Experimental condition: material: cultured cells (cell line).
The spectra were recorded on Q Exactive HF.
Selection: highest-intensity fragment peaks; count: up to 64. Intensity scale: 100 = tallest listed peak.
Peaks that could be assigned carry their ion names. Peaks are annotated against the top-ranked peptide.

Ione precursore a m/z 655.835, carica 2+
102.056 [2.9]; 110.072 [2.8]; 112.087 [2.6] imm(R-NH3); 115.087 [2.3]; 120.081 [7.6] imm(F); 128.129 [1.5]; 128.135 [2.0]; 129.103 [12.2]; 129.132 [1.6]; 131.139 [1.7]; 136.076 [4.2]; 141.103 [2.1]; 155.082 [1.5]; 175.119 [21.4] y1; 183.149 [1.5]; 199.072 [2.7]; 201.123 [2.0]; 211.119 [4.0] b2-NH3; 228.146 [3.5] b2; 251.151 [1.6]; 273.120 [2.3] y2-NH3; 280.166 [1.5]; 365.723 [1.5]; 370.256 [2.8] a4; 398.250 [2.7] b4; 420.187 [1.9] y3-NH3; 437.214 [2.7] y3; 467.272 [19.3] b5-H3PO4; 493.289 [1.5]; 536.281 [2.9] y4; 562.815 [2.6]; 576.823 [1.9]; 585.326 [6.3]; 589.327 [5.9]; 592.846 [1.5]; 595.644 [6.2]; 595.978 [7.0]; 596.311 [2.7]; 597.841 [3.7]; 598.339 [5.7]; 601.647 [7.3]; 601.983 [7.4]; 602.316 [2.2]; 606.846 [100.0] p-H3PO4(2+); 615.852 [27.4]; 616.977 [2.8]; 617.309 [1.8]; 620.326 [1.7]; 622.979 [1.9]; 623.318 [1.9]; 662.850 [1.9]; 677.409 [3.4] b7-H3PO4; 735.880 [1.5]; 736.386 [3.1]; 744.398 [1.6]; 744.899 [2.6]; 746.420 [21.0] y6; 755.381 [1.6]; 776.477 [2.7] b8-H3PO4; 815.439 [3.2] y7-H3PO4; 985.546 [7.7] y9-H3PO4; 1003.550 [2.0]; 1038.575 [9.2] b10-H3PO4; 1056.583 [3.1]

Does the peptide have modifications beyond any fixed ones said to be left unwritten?
Yes. What should be reported: phosphorylation on S5.

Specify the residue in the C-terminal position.
The residue is arginine (R).

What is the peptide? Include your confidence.
ARGIS(ph)PIVFDR
Posterior probability: 0.99
Lower-ranked matches: none in contention

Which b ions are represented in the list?
b2 and b4.